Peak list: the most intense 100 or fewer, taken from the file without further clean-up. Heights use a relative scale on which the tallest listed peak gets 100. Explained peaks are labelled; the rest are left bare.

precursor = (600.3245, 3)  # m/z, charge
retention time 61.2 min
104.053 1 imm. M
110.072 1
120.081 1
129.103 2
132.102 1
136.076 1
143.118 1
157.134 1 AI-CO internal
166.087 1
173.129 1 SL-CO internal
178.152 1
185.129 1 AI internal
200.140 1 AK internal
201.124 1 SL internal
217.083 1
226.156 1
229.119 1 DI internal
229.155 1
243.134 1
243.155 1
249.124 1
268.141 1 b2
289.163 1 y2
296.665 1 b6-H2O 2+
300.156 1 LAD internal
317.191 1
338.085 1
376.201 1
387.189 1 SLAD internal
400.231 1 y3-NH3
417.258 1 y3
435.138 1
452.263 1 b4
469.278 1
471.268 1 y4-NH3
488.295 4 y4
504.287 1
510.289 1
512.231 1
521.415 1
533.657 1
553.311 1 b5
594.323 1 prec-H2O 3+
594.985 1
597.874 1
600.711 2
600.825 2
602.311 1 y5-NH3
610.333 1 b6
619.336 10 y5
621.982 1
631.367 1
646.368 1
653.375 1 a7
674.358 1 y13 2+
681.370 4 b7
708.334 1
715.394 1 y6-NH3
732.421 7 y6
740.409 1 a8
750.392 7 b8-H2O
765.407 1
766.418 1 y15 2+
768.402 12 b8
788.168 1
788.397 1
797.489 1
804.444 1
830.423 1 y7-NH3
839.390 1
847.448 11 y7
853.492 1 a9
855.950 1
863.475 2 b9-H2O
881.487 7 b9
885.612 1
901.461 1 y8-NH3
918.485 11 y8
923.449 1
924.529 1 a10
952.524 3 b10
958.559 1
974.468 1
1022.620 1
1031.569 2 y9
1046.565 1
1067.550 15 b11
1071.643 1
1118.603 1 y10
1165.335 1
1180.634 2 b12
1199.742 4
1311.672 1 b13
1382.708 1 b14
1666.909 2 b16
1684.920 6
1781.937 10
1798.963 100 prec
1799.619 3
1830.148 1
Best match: [Gln->pyro-Glu]-QRAITGASLADIMAKRN (near certain, 99%)
Mods: cyclisation to pyroglutamate on the N-terminus; Elemental formula: C75H131N25O24S; Monoisotopic mass: 1797.9520 Da; Explained intensity: 83%; Bond coverage: 14 of 16; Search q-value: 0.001; Protein match: Large ribosomal subunit protein eL24 (RPL24, P83731); Position in protein: 79-95; Precursor neutral mass: 1797.952 Da; Order taken from the database: Q1-R2, A3-I4

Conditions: This sample is of Homo sapiens origin. Sample details: strain: ECN90 beta-cell line; material: pancreatic beta cells; treatment: interferon-alpha; fraction: odd HPLC fractions pool. Note that the peptides were measured with no protease digestion. The experiment used Q Exactive HF as its mass spectrometer.